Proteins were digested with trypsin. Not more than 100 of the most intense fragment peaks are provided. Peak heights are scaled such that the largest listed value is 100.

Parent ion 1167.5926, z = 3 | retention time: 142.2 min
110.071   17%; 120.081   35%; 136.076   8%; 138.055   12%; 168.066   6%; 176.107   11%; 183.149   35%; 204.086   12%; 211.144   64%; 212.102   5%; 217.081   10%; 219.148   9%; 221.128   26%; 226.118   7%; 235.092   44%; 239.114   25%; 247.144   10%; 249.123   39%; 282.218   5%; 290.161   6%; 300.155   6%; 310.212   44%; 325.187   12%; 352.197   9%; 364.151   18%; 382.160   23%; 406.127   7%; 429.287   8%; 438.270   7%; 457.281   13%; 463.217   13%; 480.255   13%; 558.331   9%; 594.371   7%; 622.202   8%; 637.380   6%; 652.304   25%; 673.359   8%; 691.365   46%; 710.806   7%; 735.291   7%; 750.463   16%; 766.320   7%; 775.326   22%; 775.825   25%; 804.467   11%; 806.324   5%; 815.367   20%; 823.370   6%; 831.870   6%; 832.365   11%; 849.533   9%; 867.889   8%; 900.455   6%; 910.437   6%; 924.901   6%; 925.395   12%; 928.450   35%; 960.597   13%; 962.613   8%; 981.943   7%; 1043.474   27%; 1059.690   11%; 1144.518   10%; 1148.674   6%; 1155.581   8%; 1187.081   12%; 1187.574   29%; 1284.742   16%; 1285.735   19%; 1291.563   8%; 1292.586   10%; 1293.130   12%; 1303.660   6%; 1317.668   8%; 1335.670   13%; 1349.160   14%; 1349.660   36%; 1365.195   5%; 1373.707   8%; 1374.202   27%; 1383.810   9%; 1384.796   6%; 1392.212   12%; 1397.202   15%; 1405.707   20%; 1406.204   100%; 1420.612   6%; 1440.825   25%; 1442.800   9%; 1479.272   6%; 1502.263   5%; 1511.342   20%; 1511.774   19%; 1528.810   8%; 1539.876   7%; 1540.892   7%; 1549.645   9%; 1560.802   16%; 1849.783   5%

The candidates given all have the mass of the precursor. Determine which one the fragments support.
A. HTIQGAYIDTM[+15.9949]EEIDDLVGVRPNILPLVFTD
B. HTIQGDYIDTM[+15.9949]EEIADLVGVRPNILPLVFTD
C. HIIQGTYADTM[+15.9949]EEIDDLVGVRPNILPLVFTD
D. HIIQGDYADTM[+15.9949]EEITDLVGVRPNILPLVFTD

B
Matched b and y ions stand at 14 for A, 24 for B, 11 for C and 11 for D.

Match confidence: confident
Assignments: immonium H = 110.07, immonium F = 120.08, immonium Y = 136.08, y2-H2O = 217.08, y2 = 235.09, b2 = 239.11, internal IAD = 300.16, internal PLV = 310.21, internal PNI = 325.19, b3 = 352.20, y3-H2O = 364.15, y3 = 382.16, internal M[+15.9949]EE = 406.13, internal PNIL = 438.27, internal PLVF = 457.28, y4-H2O = 463.22, b4 = 480.26, internal PLVFT = 558.33, b6 = 652.30, y6-H2O = 673.36, y6 = 691.37, b12++ = 710.81, b13-H2O++ = 766.32, b13++ = 775.33, b13++ M+1 = 775.83, b7 = 815.37, b14++ = 831.87, b14++ M+1 = 832.37, a8 = 900.46, b8-H2O = 910.44, b16++ = 924.90, b16++ M+1 = 925.40, b8 = 928.45, b9 = 1043.47, b10 = 1144.52, b21++ = 1187.08, b21++ M+1 = 1187.57, b11 = 1291.56, b24++ = 1349.16, b24++ M+1 = 1349.66, y12 = 1383.81, b25-NH3++ = 1397.20, b25++ = 1405.71, b12 = 1420.61, y13 = 1440.83, b27-NH3++ = 1502.26, y14 = 1539.88, y14 M+1 = 1540.89, b13 = 1549.65